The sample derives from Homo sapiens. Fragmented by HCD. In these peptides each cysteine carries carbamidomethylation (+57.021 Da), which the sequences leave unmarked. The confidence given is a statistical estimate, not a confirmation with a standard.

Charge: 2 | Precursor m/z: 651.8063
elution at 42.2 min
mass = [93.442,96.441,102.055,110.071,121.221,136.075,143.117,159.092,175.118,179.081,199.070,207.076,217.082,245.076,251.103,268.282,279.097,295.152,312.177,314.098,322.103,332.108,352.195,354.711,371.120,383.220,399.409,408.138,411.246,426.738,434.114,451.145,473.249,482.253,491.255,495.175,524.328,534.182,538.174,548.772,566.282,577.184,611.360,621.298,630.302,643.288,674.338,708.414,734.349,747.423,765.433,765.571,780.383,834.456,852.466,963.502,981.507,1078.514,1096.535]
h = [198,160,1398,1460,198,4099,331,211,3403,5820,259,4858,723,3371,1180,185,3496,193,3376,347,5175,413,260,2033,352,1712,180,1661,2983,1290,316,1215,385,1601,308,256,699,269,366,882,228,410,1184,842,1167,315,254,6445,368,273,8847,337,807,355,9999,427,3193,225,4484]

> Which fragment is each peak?
175.118 y1 +R; 312.177 y2 +H; 411.246 y3 +V; 524.328 y4 +I; 611.360 y5 +S; 708.414 y6 +P; 354.711 y6^2; 765.433 y7 +G; 383.220 y7^2; 852.466 y8 +S; 426.738 y8^2; 981.507 y9 +E; 491.255 y9^2; 1096.535 y10 +D; 548.772 y10^2; 207.076 b1 +(+43.01)-Y; 322.103 b2 +D; 451.145 b3 +E; 538.174 b4 +S; 295.152 y2-NH3; 747.423 y7-H2O; 834.456 y8-H2O; 963.502 y9-H2O; 482.253 y9-H2O^2; 577.184 b5-H2O; 179.081 a1; 643.288 p-NH3^2; 199.070 internal ES-H2O; 217.082 internal ES; 245.076 internal DE; 314.098 internal DES-H2O; 332.108 internal DES; 102.055 Imm-E; 110.071 Imm-H; 136.075 Imm-Y

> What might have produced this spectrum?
{"(+43.01)-YDESGPSIVHR": "high, 99%"}

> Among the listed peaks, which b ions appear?
b1, b2, b3 and b4.

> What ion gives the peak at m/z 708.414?
Identity of m/z 708.414: y6 - the last 6 residues (PSIVHR), charge 1+.

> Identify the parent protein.
Actin, cytoplasmic 2 (ACTG1, P63261), residues 362 to 372 (not unique: other genes encoding it, 6).

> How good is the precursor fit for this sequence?
Theoretical m/z 651.8073; mass error -1.5 ppm.